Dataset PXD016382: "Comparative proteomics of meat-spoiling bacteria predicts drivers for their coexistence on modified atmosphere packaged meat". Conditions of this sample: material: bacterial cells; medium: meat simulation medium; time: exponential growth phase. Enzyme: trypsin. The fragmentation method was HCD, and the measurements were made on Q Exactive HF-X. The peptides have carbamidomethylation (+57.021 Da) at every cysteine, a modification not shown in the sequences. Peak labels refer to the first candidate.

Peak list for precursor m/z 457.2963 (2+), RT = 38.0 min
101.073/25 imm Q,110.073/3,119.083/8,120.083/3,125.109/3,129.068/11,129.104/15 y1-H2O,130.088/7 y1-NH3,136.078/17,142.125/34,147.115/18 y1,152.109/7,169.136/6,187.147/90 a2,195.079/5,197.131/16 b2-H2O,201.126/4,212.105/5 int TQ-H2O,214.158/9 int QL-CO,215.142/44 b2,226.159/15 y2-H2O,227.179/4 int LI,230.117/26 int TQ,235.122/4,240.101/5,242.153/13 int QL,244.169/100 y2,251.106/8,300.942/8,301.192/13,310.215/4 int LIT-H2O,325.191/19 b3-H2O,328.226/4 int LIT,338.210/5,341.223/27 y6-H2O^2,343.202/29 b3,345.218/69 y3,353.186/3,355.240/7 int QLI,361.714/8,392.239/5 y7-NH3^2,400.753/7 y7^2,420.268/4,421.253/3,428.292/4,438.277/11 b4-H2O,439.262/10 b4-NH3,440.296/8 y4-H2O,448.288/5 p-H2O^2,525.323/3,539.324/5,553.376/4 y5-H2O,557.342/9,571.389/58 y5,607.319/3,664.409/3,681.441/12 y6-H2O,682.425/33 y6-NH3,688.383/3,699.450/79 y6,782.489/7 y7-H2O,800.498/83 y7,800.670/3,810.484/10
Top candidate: ITQLITPK
Confidence: 99%
Competing matches: n/a
PTMs: none | Elemental formula: C42H76N10O12 | Monoisotopic mass: 912.5644 Da | Share of listed intensity explained: 81% | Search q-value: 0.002 | Protein match: Ribosome-binding ATPase YchF (ychF, A0A2R8A441) | Protein's organism: Carnobacterium divergens | Observed mass: 912.578 Da | Order taken from the database: none